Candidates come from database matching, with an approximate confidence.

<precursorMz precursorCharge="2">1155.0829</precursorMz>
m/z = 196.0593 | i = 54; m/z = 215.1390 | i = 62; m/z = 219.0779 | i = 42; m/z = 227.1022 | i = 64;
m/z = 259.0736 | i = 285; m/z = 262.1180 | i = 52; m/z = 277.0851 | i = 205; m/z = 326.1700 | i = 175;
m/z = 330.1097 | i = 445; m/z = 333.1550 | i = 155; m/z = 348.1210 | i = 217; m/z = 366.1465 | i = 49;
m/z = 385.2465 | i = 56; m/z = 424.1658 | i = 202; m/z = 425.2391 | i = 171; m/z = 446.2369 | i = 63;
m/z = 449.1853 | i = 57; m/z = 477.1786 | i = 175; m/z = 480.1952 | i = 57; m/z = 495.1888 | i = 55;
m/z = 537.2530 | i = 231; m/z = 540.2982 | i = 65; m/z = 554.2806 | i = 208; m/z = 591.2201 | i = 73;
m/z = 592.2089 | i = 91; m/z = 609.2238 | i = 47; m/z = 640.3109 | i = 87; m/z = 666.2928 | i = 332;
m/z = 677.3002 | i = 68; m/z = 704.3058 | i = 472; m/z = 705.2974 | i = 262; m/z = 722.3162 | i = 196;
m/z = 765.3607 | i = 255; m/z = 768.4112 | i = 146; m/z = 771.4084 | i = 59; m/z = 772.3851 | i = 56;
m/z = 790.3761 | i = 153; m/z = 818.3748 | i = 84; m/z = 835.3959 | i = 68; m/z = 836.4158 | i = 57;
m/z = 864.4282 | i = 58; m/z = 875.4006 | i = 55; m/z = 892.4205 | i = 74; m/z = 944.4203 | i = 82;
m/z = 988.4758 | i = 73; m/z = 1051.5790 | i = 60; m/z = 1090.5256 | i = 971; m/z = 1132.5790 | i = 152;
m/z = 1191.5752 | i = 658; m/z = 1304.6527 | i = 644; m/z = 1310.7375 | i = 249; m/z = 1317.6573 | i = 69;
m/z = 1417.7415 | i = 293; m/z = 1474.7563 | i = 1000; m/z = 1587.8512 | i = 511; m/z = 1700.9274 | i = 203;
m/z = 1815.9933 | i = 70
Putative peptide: EM[Oxidation]AFNLLGLLTPEVVELC[Methylthio]QK
Confidence: near certain, 99%
PTMs: oxidation on M2 and methylthio (MMTS) blocking on C18 | Calculated mass: 2308.1517 Da | Precursor error: -0.2 ppm | Matched intensity: 86% | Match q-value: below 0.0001 | Species: Saccharomyces cerevisiae | Neutral mass: 2308.151 Da | Residues the ladder does not order: E1-M2, P12-E13, C18-K20
Assignments: [(1474.7563, "y13"), (1090.5256, "y9"), (1191.5752, "y10"), (1304.6527, "y11"), (1587.8512, "y14"), (704.3058, "b6-H2O"), (330.1097, "b3-H2O"), (666.2928, "y5"), (1417.7415, "y12"), (259.0736, "b2-H2O"), (705.2974, "b6-NH3"), (765.3607, "y6"), (537.2530, "y4"), (348.1210, "b3"), (554.2806, "int. PEVVE"), (277.0851, "b2"), (1700.9274, "y15"), (424.1658, "y3"), (722.3162, "b6"), (326.1700, "int. PEV"), (477.1786, "b4-H2O"), (425.2391, "int. PEVV"), (333.1550, "int. AFN"), (592.2089, "b5-NH3"), (818.3748, "b7-NH3"), (892.4205, "b8"), (591.2201, "b5-H2O"), (988.4758, "b9-NH3"), (835.3959, "b7"), (227.1022, "int. PE"), (446.2369, "int. AFNL"), (215.1390, "int. LT"), (864.4282, "y7"), (385.2465, "int. GLLT"), (875.4006, "b8-NH3"), (495.1888, "b4"), (262.1180, "int. FN"), (366.1465, "int. M[Oxidation]AF"), (609.2238, "b5"), (219.0779, "int. M[Oxidation]A")]

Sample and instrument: Sample source (organism): Saccharomyces cerevisiae. Experimental condition: material: whole cell lysate, affinity pulldown eluate; medium: YPD; time: mid-exponential phase. For digestion, trypsin was used. Data acquired on Q Exactive.